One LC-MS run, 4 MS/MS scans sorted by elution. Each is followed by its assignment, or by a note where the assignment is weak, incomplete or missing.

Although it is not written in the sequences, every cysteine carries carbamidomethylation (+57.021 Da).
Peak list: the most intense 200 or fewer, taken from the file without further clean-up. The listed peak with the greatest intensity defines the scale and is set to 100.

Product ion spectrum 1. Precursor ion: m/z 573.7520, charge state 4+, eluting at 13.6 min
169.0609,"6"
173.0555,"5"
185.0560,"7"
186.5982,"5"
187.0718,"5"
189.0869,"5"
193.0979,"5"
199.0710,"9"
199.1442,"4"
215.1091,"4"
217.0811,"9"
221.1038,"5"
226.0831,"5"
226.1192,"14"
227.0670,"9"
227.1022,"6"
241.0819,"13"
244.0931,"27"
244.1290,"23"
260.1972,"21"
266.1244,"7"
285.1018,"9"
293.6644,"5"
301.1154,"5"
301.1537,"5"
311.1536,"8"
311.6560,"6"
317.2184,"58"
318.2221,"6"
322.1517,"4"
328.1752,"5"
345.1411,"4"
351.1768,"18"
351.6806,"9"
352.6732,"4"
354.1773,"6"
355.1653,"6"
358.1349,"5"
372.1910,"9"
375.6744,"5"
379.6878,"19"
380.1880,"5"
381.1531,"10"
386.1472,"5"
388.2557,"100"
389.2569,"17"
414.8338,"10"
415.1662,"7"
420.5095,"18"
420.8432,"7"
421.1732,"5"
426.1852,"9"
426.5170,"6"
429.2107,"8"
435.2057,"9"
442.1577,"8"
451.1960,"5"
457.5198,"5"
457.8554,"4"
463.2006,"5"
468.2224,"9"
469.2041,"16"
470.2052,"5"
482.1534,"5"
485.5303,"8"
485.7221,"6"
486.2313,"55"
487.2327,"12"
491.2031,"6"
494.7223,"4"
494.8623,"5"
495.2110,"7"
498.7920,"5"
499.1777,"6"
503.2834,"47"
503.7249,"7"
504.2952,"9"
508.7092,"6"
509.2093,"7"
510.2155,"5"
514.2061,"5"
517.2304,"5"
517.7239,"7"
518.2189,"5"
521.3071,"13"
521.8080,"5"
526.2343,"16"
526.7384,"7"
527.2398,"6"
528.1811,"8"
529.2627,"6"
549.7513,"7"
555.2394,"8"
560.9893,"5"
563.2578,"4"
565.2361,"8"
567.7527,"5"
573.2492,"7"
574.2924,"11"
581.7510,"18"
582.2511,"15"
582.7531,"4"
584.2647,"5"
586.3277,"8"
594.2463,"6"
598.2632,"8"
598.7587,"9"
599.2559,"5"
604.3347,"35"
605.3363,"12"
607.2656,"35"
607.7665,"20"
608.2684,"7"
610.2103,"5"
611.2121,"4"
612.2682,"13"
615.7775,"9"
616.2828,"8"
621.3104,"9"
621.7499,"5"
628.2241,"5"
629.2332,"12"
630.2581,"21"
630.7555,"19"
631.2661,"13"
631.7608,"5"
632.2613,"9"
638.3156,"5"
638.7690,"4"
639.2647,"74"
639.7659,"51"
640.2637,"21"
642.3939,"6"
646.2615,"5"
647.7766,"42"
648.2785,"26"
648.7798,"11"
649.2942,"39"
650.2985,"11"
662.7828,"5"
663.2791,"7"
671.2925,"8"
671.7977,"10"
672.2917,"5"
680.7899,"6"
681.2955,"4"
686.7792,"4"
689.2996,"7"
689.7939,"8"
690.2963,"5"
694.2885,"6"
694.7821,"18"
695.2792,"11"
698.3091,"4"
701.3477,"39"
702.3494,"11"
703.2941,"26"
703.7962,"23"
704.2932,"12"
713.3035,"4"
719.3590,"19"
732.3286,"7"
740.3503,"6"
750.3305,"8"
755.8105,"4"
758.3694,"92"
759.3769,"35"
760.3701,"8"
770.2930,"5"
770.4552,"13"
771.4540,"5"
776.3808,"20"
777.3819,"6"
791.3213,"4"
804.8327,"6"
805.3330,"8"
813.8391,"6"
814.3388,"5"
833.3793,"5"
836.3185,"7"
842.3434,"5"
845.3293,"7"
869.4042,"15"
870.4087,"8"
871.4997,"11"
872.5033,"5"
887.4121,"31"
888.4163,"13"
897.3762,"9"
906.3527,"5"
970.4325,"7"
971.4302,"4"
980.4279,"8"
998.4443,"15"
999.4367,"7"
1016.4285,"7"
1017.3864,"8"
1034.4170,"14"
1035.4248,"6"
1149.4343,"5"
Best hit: no peptide assigned

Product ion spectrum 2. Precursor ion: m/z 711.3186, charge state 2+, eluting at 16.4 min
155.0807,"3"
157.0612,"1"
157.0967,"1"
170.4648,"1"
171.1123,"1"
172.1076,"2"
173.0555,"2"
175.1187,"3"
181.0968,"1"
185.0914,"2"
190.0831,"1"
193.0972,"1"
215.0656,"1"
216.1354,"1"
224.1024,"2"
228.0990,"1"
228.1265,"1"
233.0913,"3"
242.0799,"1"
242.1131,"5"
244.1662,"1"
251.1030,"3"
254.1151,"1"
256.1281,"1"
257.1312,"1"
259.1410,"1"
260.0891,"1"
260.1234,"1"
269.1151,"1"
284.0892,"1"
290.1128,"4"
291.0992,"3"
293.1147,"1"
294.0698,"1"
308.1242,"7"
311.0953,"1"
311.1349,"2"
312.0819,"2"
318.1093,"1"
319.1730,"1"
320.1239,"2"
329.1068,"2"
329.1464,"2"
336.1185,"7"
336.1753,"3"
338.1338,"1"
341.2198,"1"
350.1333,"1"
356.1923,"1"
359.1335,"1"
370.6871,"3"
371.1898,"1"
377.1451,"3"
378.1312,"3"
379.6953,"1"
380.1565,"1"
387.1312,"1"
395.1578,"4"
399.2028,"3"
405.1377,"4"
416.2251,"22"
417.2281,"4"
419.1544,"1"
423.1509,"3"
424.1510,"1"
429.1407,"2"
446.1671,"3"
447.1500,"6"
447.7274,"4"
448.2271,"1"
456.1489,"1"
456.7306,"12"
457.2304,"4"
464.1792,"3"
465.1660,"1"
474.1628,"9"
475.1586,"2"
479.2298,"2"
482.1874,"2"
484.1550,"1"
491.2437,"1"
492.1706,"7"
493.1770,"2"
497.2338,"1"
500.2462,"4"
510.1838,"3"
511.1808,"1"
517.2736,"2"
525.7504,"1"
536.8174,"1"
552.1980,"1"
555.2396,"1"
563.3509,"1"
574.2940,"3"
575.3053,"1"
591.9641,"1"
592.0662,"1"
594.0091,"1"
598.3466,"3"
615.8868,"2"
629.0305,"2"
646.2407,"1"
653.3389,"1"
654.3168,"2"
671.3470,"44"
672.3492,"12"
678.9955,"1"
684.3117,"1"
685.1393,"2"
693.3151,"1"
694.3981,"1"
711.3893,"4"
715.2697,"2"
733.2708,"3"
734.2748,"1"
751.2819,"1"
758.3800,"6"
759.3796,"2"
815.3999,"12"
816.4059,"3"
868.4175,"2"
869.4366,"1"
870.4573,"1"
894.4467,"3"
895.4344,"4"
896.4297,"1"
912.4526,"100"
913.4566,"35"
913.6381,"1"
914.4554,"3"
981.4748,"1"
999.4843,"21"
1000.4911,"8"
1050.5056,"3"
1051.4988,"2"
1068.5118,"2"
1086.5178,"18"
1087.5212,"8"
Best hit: (fo)-SGYSSPGSPGTPGSR, 45% / S(fo)GYSSPGSPGTPGSR, 40%
Peak labels, assuming the first:
175.1187: y1
319.1730: y3
416.2251: y4
517.2736: y5
574.2940: y6
671.3470: y7
336.1753: y7++
758.3800: y8
379.6953: y8++
815.3999: y9
912.4526: y10
456.7306: y10++
999.4843: y11
500.2462: y11++
1086.5178: y12
173.0555: b2
336.1185: b3
423.1509: b4
510.1838: b5
751.2819: b8
399.2028: y4-NH3
653.3389: y7-H2O
654.3168: y7-NH3
370.6871: y8-H2O++
894.4467: y10-H2O
895.4344: y10-NH3
447.7274: y10-H2O++
981.4748: y11-H2O
491.2437: y11-H2O++
1068.5118: y12-H2O
318.1093: b3-H2O
405.1377: b4-H2O
492.1706: b5-H2O
646.2407: b7-H2O
308.1242: a3
395.1578: a4
482.1874: a5
155.0807: internal-PG
157.0967: internal-SP-CO
185.0914: internal-SP
224.1024: internal-SPG-H2O
233.0913: internal-YS-H2O
242.1131: internal-SPG
251.1030: internal-YS
256.1281: internal-PGT
320.1239: internal-YSS-H2O
329.1464: internal-SSPG
338.1338: internal-YSS
497.2338: internal-PGSPGT
371.1898: y8-H2O++ 13C
417.2281: y4 13C
424.1510: b4 13C
448.2271: y10-H2O++ 13C
457.2304: y10++ 13C
493.1770: b5-H2O 13C
672.3492: y7 13C
759.3796: y8 13C
816.4059: y9 13C
896.4297: y10-NH3 13C
913.4566: y10 13C
914.4554: y10 13C2
1000.4911: y11 13C
1087.5212: y12 13C

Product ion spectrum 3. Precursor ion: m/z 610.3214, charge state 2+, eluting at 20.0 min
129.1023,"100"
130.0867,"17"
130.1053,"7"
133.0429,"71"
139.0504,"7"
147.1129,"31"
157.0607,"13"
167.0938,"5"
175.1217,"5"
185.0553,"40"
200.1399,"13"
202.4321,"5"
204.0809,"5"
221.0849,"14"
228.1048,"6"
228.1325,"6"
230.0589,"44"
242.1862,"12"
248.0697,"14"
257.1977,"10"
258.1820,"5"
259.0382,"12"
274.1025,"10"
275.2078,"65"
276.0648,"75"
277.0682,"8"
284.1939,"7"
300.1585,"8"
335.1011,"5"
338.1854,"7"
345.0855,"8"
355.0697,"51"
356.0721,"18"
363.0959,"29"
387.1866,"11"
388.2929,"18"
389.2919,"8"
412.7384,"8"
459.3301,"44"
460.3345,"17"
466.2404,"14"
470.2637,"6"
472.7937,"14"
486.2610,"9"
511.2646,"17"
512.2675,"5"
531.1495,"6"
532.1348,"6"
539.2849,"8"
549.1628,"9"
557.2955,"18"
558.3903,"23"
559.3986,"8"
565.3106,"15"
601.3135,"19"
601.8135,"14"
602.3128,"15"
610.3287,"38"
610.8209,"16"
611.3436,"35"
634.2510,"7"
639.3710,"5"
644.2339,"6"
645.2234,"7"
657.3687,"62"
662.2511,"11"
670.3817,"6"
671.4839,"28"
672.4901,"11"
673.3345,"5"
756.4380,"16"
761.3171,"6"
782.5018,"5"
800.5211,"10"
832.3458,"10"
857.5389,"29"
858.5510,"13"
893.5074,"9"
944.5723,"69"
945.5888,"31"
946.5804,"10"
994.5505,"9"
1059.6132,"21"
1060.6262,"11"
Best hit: CDSGELVAIKK, 99%
Mass error: +0.3 ppm
Peak labels:
147.1129: y1
275.2078: y2
388.2929: y3
459.3301: y4
558.3903: y5
671.4839: y6
800.5211: y7
857.5389: y8
944.5723: y9
472.7937: y9++
1059.6132: y10
276.0648: b2
363.0959: b3
549.1628: b5
662.2511: b6
761.3171: b7
832.3458: b8
129.1023: y1-H2O
130.0867: y1-NH3
257.1977: y2-H2O
258.1820: y2-NH3
782.5018: y7-H2O
345.0855: b3-H2O
531.1495: b5-H2O
644.2339: b6-H2O
133.0429: a1
248.0697: a2
335.1011: a3
634.2510: a6
601.3135: precursor-H2O++
242.1862: internal-IK
274.1025: internal-SGE
387.1866: internal-SGEL
130.1053: y1-H2O 13C
277.0682: b2 13C
460.3345: y4 13C
559.3986: y5 13C
601.8135: precursor-H2O++ 13C
602.3128: precursor-H2O++ 13C2
672.4901: y6 13C

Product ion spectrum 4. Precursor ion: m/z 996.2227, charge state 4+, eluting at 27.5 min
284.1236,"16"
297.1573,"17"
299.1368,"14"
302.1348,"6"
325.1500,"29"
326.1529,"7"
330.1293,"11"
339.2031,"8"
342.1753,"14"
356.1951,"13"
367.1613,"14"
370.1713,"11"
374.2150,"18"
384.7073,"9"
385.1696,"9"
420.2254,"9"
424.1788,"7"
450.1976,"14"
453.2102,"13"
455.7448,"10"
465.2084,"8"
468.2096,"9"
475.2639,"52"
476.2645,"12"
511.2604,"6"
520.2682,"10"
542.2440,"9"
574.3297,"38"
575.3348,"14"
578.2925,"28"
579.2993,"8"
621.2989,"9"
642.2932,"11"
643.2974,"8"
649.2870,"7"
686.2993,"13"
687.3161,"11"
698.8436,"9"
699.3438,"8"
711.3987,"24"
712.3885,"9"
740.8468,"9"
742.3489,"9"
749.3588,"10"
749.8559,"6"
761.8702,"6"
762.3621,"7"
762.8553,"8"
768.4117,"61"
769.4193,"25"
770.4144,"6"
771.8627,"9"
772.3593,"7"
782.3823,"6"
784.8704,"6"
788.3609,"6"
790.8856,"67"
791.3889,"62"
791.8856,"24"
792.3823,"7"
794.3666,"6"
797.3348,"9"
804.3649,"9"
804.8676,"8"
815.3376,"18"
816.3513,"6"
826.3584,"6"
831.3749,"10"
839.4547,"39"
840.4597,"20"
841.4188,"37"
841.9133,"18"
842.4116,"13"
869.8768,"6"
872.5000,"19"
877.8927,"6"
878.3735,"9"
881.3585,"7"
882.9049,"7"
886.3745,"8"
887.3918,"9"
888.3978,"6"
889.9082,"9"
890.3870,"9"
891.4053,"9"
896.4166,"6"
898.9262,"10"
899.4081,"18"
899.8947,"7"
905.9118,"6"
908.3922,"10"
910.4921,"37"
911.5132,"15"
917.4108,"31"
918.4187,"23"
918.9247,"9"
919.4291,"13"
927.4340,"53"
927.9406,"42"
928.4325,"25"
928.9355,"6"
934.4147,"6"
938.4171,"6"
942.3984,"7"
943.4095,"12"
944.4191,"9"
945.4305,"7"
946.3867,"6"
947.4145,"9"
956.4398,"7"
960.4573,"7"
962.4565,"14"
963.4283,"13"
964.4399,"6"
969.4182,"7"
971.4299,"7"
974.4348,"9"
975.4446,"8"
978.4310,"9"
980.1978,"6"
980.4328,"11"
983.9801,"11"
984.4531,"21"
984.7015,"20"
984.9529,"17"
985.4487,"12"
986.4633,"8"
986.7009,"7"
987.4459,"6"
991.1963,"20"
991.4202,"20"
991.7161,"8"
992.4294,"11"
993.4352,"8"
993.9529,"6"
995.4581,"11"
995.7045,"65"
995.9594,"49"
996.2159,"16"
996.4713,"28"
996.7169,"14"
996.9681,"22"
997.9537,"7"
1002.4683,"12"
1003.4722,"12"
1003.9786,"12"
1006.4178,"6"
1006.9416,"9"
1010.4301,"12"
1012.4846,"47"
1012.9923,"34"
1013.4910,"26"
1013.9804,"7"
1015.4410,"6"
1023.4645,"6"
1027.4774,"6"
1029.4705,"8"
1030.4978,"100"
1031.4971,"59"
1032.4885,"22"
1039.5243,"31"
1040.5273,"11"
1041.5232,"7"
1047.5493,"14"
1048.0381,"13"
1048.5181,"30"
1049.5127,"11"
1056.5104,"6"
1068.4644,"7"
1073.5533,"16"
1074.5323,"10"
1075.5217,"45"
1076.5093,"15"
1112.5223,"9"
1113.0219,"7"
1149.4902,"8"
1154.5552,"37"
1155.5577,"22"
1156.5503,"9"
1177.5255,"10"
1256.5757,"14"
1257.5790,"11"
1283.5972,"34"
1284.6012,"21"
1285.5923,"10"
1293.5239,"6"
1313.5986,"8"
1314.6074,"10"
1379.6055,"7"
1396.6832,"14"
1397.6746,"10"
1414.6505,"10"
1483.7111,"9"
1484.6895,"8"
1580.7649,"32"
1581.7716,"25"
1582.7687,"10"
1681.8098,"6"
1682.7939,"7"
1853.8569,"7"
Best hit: not identified

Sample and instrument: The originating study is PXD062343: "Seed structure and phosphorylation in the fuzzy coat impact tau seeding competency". The sample was sourced from Homo sapiens. Sample details: treatment: GSK3 beta kinase. The digesting enzyme was trypsin. The peptide ions were fragmented by HCD; the mass spectrometer was Orbitrap Exploris 480.